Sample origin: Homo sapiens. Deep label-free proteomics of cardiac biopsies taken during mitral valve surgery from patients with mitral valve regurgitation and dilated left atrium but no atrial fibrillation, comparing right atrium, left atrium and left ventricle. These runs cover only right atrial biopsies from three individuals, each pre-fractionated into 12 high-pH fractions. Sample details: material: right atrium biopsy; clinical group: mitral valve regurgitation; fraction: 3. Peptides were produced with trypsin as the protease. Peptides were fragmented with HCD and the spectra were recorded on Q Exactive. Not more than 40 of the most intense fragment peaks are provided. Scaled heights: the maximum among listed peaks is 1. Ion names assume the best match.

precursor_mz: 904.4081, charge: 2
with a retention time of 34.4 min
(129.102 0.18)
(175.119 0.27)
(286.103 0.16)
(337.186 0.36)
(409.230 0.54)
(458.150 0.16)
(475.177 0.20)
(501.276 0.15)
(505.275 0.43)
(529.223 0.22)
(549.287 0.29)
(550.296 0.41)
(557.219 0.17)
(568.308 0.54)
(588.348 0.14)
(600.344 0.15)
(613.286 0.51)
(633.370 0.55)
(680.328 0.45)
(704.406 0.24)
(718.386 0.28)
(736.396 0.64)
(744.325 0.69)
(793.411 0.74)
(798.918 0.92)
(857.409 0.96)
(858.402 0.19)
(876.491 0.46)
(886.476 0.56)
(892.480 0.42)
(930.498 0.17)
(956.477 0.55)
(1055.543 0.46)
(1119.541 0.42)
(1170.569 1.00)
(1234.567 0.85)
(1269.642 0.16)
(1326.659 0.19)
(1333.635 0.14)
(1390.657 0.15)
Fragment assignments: [(175.119, "y1+"), (286.103, "b3-H2O+"), (409.230, "y3+"), (458.150, "b5-NH3+"), (475.177, "b5+"), (549.287, "y5-CH4SO+"), (557.219, "b6-NH3+"), (613.286, "y5+"), (680.328, "y6-CH4SO+"), (744.325, "y6+"), (793.411, "y7-CH4SO+"), (857.409, "y7+"), (892.480, "y8-CH4SO+"), (956.477, "y8+"), (1055.543, "y9-CH4SO+"), (1119.541, "y9+"), (1170.569, "y10-CH4SO+"), (1234.567, "y10+"), (1269.642, "y11-CH4SO+"), (1326.659, "y12-CH4SO+"), (1333.635, "y11+"), (1390.657, "y12+")]
Best hit: SSENGVDYVIMGM[Oxidation]PHR
ID confidence: 98%
Other candidates: nothing close
Modified residues: oxidation on M13
Formula: C75H118N22O26S2
Mass error: -0.7 ppm
Bond coverage: 10 of 15
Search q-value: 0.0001
Organism: Homo sapiens
Order not shown by the fragments: S1-N4, G12-M13, P14-H15